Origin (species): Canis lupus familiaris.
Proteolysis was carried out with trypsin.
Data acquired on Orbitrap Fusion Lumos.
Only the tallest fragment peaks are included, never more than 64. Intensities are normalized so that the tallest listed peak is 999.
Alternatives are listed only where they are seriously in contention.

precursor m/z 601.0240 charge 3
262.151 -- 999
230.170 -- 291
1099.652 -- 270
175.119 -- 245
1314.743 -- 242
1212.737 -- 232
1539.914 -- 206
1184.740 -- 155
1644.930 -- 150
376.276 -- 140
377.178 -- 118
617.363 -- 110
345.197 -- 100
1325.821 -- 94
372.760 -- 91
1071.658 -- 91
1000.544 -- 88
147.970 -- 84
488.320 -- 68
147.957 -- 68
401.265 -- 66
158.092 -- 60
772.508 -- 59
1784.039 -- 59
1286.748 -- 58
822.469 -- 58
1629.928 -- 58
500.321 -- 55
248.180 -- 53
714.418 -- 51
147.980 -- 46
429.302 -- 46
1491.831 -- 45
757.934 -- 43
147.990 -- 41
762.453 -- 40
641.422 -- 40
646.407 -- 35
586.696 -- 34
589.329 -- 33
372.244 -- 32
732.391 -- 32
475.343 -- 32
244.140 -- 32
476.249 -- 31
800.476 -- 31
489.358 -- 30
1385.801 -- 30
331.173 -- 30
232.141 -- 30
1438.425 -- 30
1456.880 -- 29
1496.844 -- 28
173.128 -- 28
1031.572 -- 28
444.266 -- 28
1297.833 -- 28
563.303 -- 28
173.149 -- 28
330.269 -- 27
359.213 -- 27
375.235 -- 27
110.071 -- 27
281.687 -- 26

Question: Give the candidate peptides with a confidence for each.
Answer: [TMT6plex]-DVK[TMT6plex]PSNILVN[Deamidated]SR
Confidence in the match: almost certain

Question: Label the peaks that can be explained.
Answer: 175.119 is y1, 262.151 is y2, 377.178 is y3, 476.249 is y4, 589.329 is y5, 1000.544 is y9, 1456.880 is y11, 345.197 is b1, 444.266 is b2, 401.265 is b3^2+, 1099.652 is b6, 1212.737 is b7, 1325.821 is b8, 1539.914 is b10, 158.092 is y1-17, 244.140 is y2-18, 1071.658 is a6, 1184.740 is a7, 1297.833 is a8, 641.422 is internal-VK[TMT6plex]PS, 230.170 is whole tag